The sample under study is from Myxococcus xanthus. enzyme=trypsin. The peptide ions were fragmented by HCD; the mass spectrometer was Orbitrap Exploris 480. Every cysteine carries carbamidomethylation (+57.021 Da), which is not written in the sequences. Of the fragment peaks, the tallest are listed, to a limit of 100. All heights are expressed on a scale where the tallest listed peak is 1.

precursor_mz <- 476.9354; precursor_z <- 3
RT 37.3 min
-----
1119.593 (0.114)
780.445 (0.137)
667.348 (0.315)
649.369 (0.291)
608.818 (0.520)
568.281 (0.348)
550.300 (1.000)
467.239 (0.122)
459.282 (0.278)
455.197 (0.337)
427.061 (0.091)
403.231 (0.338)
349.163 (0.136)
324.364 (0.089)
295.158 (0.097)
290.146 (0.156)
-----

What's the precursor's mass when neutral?
1427.784 Da, from (m/z − 1.00728) × 3.

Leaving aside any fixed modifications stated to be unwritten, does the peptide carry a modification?
None.

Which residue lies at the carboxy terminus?
R, that is, arginine.

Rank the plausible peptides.
VLPPMEIVFLDR
Confidence: very high

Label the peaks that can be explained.
mz,ion
290.146,y2
403.231,y3
455.197,internal-PPME
550.300,y4
568.281,internal-PPMEI
608.818,y10(2+)
649.369,y5
667.348,b6
780.445,b7
1119.593,y9

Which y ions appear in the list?
y2, y3, y4, y5, y9 and y10.

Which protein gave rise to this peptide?
D-alanine--D-alanine ligase (BHS09_20155, A0AAE6G1V8), residues 554 to 565; the same sequence is also encoded elsewhere (other genes: 1).

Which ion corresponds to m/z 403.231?
The ion at m/z 403.231 is y3, corresponding to the last 3 residues (LDR), charge 1+.